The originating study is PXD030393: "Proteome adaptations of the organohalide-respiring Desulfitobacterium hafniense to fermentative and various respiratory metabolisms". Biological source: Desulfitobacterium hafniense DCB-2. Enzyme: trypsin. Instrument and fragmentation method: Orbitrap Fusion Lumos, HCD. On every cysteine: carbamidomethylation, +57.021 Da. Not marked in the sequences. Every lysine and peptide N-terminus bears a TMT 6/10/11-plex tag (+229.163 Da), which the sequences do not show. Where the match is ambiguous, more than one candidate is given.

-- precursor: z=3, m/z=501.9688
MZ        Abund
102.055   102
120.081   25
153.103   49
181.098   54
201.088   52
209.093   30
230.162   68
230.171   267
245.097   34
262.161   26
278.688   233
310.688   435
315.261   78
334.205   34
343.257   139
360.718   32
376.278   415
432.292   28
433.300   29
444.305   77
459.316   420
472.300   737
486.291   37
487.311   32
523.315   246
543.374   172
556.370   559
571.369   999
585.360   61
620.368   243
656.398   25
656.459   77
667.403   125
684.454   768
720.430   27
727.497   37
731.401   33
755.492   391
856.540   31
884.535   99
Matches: {"IEVLAEPM[Oxidation]K": "99%"}
Mods: oxidation on M8; Formula: C62[13C]8H120N12[15N]2O19S; Error: +4.1 ppm; Cleavages seen: 8 of 8; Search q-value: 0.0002; Protein: RNA-binding protein KhpB (khpB, B8G0L4); Protein positions: 31-39; Species: Desulfitobacterium hafniense
Interpreted peaks: 571.369 is b3 | 684.454 is b4 | 472.300 is b2 | 556.370 is y3-CH4SO | 310.688 is y3^2+ | 459.316 is y2-CH4SO | 376.278 is y1 | 755.492 is b5 | 230.171 is cleaved tag | 523.315 is y2 | 620.368 is y3 | 278.688 is y3-CH4SO^2+ | 543.374 is a3 | 343.257 is b1 | 102.055 is immonium E | 884.535 is b6 | 315.261 is a1 | 444.305 is a2 | 656.459 is a4 | 230.162 is y2-CH4SO^2+ | 201.088 is internal AE | 727.497 is a5 | 245.097 is internal PM[Oxidation] | 731.401 is y4-H2O | 856.540 is a6 | 262.161 is y2^2+